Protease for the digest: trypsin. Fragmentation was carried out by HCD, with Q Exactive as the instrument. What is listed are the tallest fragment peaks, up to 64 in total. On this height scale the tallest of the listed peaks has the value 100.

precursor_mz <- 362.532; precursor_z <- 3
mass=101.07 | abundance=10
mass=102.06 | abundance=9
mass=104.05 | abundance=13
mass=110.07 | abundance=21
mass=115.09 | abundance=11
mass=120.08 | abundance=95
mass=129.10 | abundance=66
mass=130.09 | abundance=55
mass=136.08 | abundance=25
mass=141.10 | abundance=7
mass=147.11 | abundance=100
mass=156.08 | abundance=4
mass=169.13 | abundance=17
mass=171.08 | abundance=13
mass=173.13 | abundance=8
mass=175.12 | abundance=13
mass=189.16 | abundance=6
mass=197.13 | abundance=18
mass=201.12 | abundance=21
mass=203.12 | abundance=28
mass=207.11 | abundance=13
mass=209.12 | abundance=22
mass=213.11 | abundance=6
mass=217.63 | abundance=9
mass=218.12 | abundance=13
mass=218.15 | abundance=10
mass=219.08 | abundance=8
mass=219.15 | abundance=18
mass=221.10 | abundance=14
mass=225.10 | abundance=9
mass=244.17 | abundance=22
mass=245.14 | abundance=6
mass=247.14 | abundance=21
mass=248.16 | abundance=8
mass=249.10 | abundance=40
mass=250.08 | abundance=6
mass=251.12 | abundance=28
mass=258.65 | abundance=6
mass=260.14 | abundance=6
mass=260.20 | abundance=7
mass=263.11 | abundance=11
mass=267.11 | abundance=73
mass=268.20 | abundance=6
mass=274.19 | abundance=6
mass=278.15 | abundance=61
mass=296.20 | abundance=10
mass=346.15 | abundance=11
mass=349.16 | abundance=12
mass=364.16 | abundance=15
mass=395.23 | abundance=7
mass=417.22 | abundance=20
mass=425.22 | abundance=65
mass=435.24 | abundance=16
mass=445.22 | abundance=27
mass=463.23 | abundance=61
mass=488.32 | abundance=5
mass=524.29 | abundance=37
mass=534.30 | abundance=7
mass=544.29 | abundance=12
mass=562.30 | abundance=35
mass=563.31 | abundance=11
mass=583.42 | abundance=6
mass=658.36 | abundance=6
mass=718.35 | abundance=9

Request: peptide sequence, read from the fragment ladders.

The precursor at m/z 362.532 with charge 3+ has a neutral mass of 1084.574 Da.

y series, C-terminal end first, starting from the mass of water plus a proton (19.018):
y1 147.11: +128.09 = K
y2 278.15: +131.04 = M
y3 425.22: +147.07 = F
y4 524.29: +99.07 = V
Remainder from the last y ion to MH+: 561.29 = residues not identified by this step

b series, N-terminal residue first, counted from a proton (1.007):
b2 267.11: +266.10 = a gap consistent with E + H
b3 364.16: +97.05 = P
b4 463.23: +99.07 = V
b5 562.30: +99.07 = V

Result: (266.10 Da)PVVVFMK, incomplete where a mass is shown.

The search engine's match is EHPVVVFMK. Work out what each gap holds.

EH weighs 266.102, for the gap of 266.10.
Total: 1084.574 Da calculated, 1084.574 Da from the precursor.

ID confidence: firm
Identified fragments: 147.11 [y1]; 120.08 [immonium F]; 267.11 [b2]; 129.10 [y1-H2O]; 425.22 [y3]; 278.15 [y2]; 463.23 [b4]; 130.09 [y1-NH3]; 249.10 [b2-H2O]; 524.29 [y4]; 562.30 [b5]; 445.22 [b4-H2O]; 110.07 [immonium H]; 247.14 [VF internal]; 197.13 [PV internal]; 219.15 [VF-CO internal]; 169.13 [PV-CO internal]; 435.24 [a4]; 364.16 [b3]; 104.05 [immonium M]; 544.29 [b5-H2O]; 346.15 [b3-H2O]; 296.20 [PVV internal]; 102.06 [a1]; 534.30 [a5]; 213.11 [y3(2+)]; 260.14 [y2-H2O]